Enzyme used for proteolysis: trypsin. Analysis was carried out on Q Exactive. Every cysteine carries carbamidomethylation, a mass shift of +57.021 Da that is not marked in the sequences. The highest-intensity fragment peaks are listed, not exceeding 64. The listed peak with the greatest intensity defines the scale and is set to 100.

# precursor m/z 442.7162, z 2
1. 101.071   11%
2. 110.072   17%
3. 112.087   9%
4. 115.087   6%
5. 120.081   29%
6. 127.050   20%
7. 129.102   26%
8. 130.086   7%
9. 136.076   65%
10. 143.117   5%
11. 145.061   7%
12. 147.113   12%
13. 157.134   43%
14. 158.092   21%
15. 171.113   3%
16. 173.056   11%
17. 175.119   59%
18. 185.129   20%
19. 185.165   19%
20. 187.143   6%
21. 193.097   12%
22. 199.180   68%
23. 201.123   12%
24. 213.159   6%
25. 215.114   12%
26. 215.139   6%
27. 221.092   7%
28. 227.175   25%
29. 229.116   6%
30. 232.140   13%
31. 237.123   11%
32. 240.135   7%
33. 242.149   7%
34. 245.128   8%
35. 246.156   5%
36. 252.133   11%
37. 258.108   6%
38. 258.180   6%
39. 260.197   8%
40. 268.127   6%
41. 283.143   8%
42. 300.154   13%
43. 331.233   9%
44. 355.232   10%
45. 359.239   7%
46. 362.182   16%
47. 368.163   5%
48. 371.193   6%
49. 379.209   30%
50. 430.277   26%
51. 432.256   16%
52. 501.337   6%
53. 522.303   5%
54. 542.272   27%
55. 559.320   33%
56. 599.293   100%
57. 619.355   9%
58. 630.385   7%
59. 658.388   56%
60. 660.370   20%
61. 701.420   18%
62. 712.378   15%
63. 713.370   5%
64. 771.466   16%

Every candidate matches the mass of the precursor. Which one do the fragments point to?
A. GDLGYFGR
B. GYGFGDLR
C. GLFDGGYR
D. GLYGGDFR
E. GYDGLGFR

A, i.e. GDLGYFGR.

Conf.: 99%
Matched peaks:
112.087: imm. R-NH3
120.081: imm. F
136.076: imm. Y
145.061: a2
158.092: y1-NH3
173.056: b2
175.119: y1
215.114: y2-NH3
232.140: y2
268.127: b3-H2O
300.154: y5^2
362.182: y3-NH3
368.163: internal-GYF
379.209: y3
542.272: y4
599.293: y5
712.378: y6